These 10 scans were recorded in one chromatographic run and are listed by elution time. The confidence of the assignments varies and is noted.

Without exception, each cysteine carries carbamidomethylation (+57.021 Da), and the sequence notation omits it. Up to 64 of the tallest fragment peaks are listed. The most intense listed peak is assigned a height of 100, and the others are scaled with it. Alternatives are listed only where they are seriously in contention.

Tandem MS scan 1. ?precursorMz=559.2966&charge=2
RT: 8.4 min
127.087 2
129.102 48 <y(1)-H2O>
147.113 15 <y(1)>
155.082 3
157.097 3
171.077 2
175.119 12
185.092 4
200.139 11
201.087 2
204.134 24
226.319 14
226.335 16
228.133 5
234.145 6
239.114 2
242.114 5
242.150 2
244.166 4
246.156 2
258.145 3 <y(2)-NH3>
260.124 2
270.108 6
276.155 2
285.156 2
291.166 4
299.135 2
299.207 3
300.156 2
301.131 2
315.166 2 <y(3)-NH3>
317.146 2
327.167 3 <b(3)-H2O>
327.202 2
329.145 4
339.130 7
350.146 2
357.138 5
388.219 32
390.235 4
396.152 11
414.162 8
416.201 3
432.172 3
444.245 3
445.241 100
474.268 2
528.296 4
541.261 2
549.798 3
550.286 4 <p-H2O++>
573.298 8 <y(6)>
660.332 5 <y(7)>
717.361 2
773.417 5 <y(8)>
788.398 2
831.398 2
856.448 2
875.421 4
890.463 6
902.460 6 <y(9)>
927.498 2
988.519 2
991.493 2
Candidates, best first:
1. SKELSPGSGQK, 90%
Probably co-isolated: KAM[+15.9949]EAVAAQGK/2 at m/z 560.29, with b(2) 200.14, y(2) 204.13, y(5) 474.27, b(7) 717.36, b(8) 788.40, y(10) 991.49

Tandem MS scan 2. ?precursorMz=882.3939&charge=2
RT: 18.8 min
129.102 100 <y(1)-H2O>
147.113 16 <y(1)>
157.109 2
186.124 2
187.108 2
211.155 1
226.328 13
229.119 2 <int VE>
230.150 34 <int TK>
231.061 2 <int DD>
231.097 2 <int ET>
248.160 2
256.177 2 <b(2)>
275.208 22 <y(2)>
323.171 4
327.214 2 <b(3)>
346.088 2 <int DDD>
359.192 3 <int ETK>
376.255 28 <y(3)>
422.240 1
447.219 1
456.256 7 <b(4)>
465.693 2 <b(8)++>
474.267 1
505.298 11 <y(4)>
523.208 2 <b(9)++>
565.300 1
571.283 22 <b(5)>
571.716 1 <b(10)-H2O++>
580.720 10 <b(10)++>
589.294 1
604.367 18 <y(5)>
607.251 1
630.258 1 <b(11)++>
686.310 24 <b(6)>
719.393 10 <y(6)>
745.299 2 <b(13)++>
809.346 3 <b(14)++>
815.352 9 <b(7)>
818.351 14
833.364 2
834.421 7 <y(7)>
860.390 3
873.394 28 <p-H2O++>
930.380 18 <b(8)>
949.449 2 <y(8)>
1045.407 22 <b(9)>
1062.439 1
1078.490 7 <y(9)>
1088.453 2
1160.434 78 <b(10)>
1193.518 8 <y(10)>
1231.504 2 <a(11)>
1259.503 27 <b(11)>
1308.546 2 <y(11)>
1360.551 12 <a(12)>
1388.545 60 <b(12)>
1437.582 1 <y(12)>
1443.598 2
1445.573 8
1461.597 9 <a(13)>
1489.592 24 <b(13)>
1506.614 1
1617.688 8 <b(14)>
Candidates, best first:
1. RVAEDDEDDDVETKK, 90%

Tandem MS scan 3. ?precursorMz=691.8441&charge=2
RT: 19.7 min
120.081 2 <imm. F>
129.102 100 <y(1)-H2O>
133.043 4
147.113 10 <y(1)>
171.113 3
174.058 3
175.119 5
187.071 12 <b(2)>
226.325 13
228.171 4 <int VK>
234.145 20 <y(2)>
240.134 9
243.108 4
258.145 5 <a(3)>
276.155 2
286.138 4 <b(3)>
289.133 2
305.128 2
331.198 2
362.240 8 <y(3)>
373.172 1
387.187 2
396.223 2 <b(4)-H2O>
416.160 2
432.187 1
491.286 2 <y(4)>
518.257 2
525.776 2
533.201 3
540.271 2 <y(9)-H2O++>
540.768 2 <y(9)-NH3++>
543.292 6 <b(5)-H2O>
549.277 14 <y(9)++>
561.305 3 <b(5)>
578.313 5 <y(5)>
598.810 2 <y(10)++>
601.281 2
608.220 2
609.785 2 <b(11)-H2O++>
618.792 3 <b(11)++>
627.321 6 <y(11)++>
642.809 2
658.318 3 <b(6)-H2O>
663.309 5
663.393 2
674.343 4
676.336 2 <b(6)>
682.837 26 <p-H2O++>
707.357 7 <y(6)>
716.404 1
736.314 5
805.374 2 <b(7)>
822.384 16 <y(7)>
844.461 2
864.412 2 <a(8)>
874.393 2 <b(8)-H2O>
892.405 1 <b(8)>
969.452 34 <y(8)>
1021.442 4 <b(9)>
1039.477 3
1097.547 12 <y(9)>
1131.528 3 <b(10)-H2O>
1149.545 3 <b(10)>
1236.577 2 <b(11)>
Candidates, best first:
1. EGVKFDESEKSK, 99%

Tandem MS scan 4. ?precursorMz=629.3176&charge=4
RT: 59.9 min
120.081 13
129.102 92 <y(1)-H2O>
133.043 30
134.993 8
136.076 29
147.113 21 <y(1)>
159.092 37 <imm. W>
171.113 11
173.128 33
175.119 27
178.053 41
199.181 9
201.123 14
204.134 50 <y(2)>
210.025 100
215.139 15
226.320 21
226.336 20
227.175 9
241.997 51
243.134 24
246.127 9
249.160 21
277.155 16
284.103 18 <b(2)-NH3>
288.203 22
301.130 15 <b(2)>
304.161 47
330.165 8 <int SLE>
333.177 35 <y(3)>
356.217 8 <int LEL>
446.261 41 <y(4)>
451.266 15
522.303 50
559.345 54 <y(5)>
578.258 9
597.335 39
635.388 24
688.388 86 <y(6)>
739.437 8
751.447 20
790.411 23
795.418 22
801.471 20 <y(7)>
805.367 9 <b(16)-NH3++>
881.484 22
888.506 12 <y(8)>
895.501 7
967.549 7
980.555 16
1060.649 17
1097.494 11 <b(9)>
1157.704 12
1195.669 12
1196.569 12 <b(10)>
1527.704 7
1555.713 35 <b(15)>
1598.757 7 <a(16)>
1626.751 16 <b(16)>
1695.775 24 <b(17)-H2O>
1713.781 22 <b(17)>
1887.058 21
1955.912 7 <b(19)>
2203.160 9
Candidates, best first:
1. WNTEDKVSHVSTGGGASLELLEGK, 99%
Probably co-isolated: NSKPIHTTILNPHVHVIGEDAACIAYIR/5 at m/z 628.74, with y(1) 175.12, y(2) 288.20, y(3) 451.27, y(4) 522.30, y(5) 635.39, y(6) 795.42, b(20) 2203.16

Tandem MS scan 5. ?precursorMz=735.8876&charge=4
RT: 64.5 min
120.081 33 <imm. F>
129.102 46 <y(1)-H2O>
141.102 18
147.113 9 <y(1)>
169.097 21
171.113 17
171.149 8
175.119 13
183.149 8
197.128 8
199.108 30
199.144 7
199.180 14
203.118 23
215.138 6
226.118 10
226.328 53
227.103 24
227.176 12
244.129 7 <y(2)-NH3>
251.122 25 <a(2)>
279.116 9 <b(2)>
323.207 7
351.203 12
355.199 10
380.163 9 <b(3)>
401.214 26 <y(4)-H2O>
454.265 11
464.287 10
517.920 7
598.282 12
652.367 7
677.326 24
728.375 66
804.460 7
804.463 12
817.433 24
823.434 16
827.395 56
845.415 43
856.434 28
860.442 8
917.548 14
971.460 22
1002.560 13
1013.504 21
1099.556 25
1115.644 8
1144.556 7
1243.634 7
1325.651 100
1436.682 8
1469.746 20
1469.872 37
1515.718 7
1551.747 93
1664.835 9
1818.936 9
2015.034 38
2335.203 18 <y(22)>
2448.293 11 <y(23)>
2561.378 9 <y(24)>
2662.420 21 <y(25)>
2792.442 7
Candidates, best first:
1. FMTLLGHSRPIWYVGREPAAAPATGNK, 60%
2. anything else, 40%

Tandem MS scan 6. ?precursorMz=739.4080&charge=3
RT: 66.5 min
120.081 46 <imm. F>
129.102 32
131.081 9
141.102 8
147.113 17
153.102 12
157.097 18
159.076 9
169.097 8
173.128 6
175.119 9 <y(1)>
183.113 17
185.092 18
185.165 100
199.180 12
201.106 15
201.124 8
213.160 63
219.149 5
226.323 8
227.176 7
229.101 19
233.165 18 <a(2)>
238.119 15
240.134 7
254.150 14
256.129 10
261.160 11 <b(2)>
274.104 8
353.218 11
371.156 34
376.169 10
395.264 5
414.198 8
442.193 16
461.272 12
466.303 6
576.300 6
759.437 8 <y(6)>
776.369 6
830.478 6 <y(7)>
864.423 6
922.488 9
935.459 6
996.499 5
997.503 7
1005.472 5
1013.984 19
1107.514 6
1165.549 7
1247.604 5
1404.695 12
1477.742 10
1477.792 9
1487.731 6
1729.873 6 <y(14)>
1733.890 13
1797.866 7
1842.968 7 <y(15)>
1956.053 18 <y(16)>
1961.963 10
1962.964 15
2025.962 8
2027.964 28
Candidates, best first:
1. FLLINRKEEDQATEILQR, 90%
Probably co-isolated: VIISAPSADAPMFVM[+15.9949]GVNHEKYDNSLK/4 at m/z 738.12, with y(1) 147.11, b(2) 213.16, y(4) 461.27, y(5) 576.30, y(8) 996.50, y(10) 1247.60

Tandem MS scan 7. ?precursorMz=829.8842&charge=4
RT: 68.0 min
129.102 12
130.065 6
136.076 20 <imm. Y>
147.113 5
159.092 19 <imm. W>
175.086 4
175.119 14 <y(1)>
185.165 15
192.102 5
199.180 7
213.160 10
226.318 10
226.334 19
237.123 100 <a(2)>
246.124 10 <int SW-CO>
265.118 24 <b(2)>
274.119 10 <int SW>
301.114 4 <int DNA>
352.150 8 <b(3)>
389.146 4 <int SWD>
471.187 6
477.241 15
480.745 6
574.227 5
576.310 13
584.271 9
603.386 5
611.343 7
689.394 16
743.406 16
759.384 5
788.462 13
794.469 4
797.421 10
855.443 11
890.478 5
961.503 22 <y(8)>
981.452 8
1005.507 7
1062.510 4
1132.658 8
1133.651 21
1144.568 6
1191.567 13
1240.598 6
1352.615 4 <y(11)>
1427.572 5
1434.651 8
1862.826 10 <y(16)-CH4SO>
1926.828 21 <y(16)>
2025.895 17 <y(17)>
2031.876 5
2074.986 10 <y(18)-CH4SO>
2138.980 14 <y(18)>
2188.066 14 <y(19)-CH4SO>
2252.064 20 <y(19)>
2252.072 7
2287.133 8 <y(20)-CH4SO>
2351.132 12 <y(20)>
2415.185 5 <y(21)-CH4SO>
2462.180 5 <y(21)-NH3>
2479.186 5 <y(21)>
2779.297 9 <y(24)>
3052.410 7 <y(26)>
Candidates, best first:
1. TYSWDNAQVLLVGNKCDM[+15.9949]EDERVVSSER, 90%
Probably co-isolated: VLEDSDLKKSDIDEIVLVGGSTR/3 at m/z 830.11, with b(2) 213.16, y(5) 477.24, y(6) 576.31, y(7) 689.39, y(8) 788.46

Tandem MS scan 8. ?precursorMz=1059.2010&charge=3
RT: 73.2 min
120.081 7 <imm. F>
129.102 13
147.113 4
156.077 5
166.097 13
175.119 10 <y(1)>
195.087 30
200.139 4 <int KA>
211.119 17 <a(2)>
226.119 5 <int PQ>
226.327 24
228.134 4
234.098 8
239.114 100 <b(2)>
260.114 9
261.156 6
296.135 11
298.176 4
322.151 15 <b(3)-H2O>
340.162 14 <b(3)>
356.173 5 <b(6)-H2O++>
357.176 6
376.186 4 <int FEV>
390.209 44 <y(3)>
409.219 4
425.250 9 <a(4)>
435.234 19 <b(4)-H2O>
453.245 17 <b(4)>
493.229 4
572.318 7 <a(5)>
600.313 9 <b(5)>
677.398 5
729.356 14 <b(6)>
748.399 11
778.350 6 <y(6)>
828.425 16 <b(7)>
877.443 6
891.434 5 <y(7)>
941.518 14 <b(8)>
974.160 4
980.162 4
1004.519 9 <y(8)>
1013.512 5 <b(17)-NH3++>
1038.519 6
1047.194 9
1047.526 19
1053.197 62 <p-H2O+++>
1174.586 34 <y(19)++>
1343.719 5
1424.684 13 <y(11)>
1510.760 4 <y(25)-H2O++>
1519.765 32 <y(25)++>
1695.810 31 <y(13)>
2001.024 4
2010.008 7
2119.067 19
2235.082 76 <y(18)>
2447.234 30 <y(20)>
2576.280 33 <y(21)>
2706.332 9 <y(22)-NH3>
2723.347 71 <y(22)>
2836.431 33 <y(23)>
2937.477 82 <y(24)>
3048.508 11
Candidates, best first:
1. HTTIFEVLPQKADRDQYELLCLDNTR, 99%

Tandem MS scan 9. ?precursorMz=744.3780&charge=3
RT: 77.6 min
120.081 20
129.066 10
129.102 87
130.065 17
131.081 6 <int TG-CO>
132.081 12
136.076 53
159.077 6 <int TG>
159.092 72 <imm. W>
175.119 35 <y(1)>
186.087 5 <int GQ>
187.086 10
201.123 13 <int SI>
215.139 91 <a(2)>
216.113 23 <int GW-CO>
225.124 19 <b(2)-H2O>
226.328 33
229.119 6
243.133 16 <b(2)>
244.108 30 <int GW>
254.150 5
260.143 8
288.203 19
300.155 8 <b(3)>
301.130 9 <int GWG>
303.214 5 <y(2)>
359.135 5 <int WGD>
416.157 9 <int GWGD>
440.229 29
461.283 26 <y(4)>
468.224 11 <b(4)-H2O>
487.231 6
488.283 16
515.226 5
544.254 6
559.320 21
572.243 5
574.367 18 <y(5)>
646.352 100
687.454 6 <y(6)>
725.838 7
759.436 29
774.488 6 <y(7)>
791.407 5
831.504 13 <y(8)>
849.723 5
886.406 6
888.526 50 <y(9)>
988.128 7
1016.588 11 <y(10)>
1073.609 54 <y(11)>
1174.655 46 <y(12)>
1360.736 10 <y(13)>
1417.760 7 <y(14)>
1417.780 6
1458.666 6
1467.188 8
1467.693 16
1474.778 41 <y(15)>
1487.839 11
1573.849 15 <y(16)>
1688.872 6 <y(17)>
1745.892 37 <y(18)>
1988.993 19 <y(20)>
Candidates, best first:
1. EIGWGDVGGWTGQGGSILGTKR, 99%

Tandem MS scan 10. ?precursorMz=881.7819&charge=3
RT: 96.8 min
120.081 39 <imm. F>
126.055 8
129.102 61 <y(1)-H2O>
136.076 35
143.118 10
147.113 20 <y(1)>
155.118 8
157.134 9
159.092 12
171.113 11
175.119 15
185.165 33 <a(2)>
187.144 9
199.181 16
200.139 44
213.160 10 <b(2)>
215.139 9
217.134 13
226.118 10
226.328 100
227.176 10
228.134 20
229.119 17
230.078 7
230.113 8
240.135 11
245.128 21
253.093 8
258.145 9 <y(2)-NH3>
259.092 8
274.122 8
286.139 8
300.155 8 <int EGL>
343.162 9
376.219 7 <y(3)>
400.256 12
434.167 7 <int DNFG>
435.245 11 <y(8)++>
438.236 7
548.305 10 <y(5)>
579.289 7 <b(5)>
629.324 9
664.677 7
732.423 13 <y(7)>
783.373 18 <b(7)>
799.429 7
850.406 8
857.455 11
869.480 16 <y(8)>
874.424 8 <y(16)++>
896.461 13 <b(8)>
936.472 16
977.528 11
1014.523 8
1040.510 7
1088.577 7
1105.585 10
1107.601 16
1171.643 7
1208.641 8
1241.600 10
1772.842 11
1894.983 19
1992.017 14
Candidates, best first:
1. VIHDNFGIMEGLM[+15.9949]TTVHAITATQK, 65%
2. VIHDNFGIM[+15.9949]EGLMTTVHAITATQK, 25%

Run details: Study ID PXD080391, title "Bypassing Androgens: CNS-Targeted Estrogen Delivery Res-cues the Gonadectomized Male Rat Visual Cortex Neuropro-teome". The specimen is from Rattus norvegicus. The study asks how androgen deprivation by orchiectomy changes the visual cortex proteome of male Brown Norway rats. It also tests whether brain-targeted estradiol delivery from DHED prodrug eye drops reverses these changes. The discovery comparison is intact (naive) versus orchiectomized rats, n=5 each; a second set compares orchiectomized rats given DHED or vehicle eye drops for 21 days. Visual cortex homogenized in 8 M urea, reduced, alkylated, trypsin digested, C18 cleanup; nanoLC on PepMap Neo C18 with Orbitrap Exploris 480, positive mode, DDA (90 min gradient) and DIA (60 min, variable 8 m/z windows). Sample conditions: strain: Brown Norway; material: visual cortex; treatment: orchiectomy. Digestion of the proteins employed trypsin. Instrument of acquisition: Orbitrap Exploris 480.